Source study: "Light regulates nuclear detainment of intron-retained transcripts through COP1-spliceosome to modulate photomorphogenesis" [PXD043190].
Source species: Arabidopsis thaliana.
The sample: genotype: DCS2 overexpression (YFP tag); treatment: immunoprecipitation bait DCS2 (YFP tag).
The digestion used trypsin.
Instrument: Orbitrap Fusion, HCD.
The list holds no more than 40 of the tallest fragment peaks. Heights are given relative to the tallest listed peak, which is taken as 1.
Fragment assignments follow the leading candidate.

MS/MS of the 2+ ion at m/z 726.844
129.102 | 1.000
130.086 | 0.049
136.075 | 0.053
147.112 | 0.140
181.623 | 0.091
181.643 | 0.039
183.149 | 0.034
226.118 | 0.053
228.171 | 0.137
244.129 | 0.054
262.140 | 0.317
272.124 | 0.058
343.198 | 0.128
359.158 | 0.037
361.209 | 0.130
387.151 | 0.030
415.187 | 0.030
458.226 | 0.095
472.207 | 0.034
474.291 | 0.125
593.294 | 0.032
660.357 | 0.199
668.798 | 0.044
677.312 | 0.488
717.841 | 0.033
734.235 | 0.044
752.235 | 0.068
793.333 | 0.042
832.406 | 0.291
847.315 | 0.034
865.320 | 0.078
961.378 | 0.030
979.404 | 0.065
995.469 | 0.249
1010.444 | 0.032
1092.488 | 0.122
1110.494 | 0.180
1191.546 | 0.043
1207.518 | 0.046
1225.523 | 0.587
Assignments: y1-H2O 129.10 | y1-NH3 130.09 | Y immonium 136.08 | y1 147.11 | b2 228.17 | y2-H2O 244.13 | y2 262.14 | b3 343.20 | int KDD 359.16 | y3 361.21 | b4 458.23 | y4 474.29 | y6 660.36 | y12-NH3^2 668.80 | y12^2 677.31 | precursor-H2O^2 717.84 | b7 793.33 | y8 832.41 | b9 979.40 | y9 995.47 | b10 1092.49 | y10 1110.49 | b11 1191.55 | y11-H2O 1207.52 | y11 1225.52
Top candidate: VKDDYGDGELVDK
Confidence: 0.99
Modifications: none; Elemental formula: C62H97N15O25; Calculated monoisotopic mass: 1451.6780 Da; Explained intensity: 87%; Bonds covered: 10 of 12; Observed mass: 1451.673 Da